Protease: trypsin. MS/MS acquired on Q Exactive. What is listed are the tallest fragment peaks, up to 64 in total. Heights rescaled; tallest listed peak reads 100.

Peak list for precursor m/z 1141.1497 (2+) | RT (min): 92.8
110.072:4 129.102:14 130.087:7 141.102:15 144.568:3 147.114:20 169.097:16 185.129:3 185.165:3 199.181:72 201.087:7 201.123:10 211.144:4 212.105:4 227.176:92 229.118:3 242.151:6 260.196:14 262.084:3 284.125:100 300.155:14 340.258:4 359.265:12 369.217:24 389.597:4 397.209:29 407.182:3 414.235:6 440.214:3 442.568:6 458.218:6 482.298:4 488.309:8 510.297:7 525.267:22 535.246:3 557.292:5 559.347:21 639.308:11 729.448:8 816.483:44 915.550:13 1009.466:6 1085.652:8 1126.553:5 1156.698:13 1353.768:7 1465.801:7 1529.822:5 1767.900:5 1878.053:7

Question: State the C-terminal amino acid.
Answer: Lysine, K.

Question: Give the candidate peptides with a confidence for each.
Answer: IIIPADIQNM(+15.99)AGLVSGIAEVLK
Assignment confidence: 0.99
Runners-up: -

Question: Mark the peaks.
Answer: 147.11 y1, 260.20 y2, 359.27 y3, 488.31 y4, 559.35 y5, 729.45 y7, 816.48 y8, 915.55 y9, 1085.65 y11, 1156.70 y12, 227.18 b2, 340.26 b3, 1465.80 b14, 129.10 y1-H2O, 130.09 y1-NH3, 1353.77 y14-CH4SO, 199.18 a2, 141.10 internal-PA-CO, 169.10 internal-PA, 185.13 internal-IA, 201.09 internal-AE, 201.12 internal-DI-CO, 211.14 internal-IP, 229.12 internal-DI, 242.15 internal-IQ, 262.08 internal-NM(+15.99), 284.13 internal-PAD, 300.16 internal-ADI, 397.21 internal-IPAD, 525.27 internal-PADIQ, 639.31 internal-PADIQN

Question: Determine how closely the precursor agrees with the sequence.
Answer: theoretical_mz=1141.1454; error=+3.7 ppm.

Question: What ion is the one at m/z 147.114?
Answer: For m/z 147.114, the assignment is y1: the last residue (K), charge 1+.

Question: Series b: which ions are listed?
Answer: b2, b3 and b14.